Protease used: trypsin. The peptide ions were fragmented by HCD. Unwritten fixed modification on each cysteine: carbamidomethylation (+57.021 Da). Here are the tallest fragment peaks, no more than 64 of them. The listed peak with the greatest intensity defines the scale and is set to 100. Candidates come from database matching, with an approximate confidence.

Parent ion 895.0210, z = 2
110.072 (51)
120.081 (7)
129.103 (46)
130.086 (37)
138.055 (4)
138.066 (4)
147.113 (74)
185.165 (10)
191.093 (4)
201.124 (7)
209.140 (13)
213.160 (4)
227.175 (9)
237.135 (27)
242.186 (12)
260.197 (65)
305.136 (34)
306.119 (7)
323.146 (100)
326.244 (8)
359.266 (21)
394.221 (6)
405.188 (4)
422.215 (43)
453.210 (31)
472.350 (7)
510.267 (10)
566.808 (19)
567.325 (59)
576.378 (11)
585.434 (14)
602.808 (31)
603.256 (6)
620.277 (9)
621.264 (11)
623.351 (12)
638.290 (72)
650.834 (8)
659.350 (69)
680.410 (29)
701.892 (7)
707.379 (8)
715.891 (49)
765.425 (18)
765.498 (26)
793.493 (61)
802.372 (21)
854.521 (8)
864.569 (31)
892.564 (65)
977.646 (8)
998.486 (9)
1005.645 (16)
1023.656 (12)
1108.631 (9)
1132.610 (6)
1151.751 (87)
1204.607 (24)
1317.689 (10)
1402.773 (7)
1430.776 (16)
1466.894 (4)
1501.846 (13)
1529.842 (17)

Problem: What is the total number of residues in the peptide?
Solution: It has 16 residues.

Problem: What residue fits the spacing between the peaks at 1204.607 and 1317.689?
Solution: The difference is 113.082, which corresponds to leucine or isoleucine (L/I), residue mass 113.084.

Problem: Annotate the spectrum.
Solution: 147.113 -> y1, 260.197 -> y2, 359.266 -> y3, 472.350 -> y4, 585.434 -> y5, 1151.751 -> y10, 576.378 -> y10^2, 1466.894 -> y13, 323.146 -> b3, 422.215 -> b4, 638.290 -> b6, 1204.607 -> b11, 602.808 -> b11^2, 1317.689 -> b12, 659.350 -> b12^2, 1430.776 -> b13, 715.891 -> b13^2, 1529.842 -> b14, 765.425 -> b14^2, 129.103 -> y1-18, 130.086 -> y1-17, 242.186 -> y2-18, 305.136 -> b3-18, 306.119 -> b3-17, 405.188 -> b4-17, 620.277 -> b6-18, 621.264 -> b6-17, 650.834 -> b12-17^2, 707.379 -> b13-17^2, 394.221 -> a4, 1402.773 -> a13, 1501.846 -> a14, 185.165 -> LV-28 internal, 201.124 -> VT internal, 209.140 -> HV-28 internal, 213.160 -> LV internal, 227.175 -> LL internal, 237.135 -> HV internal, 326.244 -> LLV internal, 453.210 -> HVTD internal, 567.325 -> PRVVD internal, 680.410 -> PRVVDL internal, 110.072 -> immonium H

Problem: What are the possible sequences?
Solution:
1) NAHVTDPRVVDLLVIK 0.99